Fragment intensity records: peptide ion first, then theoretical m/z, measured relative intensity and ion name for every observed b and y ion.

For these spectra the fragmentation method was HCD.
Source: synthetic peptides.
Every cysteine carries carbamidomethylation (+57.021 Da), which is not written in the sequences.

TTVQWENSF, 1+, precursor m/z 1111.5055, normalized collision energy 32
203.103 77 b2
302.171 40 b3
367.161 29 y3
430.230 100 b4
616.309 46 b5
682.283 27 y5
745.352 42 b6
859.394 17 b7

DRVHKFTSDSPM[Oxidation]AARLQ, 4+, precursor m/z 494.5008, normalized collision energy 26
147.076 4 y1
244.153 1 y4 2+
254.635 1 b4 2+
260.160 2 y2
272.135 1 b2
279.672 3 y5 2+
318.682 11 b5 2+
353.189 1 y6 2+
362.849 1 b9 3+
371.204 1 b3
391.860 6 b10 3+
392.217 6 b6 2+
401.716 54 y7 2+
416.262 8 y3
424.211 21 b11 3+
442.741 1 b7 2+
445.232 2 y8 2+
473.222 15 b12 3+
486.257 3 b8 2+
487.299 31 y4
496.902 1 b13 3+
508.263 10 b4
543.770 9 b9 2+
558.336 76 y5
572.614 7 b15 3+
587.286 100 b10 2+
596.785 1 y11 2+
610.309 3 b16 3+
635.812 3 b11 2+
670.319 1 y12 2+
705.371 14 y6
709.330 8 b12 2+
744.849 2 b13 2+
802.424 1 y7

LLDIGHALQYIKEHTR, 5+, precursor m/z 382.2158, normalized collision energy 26
175.119 9 y1
207.116 2 y3 2+
227.175 8 b2
271.638 1 y4 2+
276.167 14 y2
316.175 2 y7 3+
335.685 26 y5 2+
342.202 2 b3
392.227 20 y6 2+
413.226 30 y3
465.921 41 y11 3+
473.759 26 y7 2+
484.928 100 y12 3+
522.623 35 y13 3+
537.788 12 y8 2+
542.268 58 y4
560.965 66 y14 3+
594.330 19 y9 2+
629.849 58 y10 2+
670.363 70 y5
698.378 10 y11 2+
720.404 2 b7
726.889 43 y12 2+
783.431 21 y13 2+
783.447 21 y6
833.488 1 b8
946.510 13 y7
1074.569 4 y8
1187.653 2 y9
1258.690 2 y10

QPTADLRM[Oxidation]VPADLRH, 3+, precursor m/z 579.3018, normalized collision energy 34
156.077 41 y1
213.135 3 y3 2+
226.119 2 b2
312.178 3 y2
354.693 26 y6 2+
425.262 100 y3
540.289 14 y4
555.795 3 y9 2+
611.326 18 y5
612.338 34 y10 2+
669.851 9 y11 2+
705.370 9 y12 2+
708.379 93 y6
755.893 20 y13 2+
804.420 5 y14 2+
807.447 4 y7
954.483 2 y8

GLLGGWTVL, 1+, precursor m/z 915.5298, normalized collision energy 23
171.113 1 b2
231.170 1 y2
284.197 1 b3
332.218 2 y3
341.218 1 b4
398.240 5 b5
518.297 11 y4
575.319 3 y5
584.319 54 b6
632.340 8 y6
685.367 51 b7
745.424 16 y7
784.435 100 b8
858.508 1 y8

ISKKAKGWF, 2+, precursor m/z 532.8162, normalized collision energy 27
166.086 22 y1
201.123 12 b2
352.166 6 y2
432.758 46 y7 2+
450.277 84 b8 2+
457.313 8 b4
476.274 100 y8 2+
528.350 7 b5
537.282 9 y4
608.319 22 y5
656.445 13 b6
713.467 8 b7
736.414 50 y6
864.509 30 y7
899.546 13 b8
951.541 31 y8

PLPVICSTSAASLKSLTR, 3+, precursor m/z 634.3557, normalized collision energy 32
175.119 7 y1
211.144 38 b2
276.167 2 y2
302.692 1 y5 2+
308.197 2 b3
389.251 2 y3
402.751 4 y7 2+
407.265 4 b4
476.283 17 y4
517.304 2 y10 2+
567.828 7 y11 2+
604.378 13 y5
611.344 16 y12 2+
691.359 54 y13 2+
717.462 4 y6
747.901 87 y14 2+
797.435 23 y15 2+
804.494 14 y7
845.961 100 y16 2+
875.531 12 y8
902.503 5 y17 2+
946.568 9 y9
1033.600 13 y10
1134.648 7 y11
1221.680 12 y12
1381.710 10 y13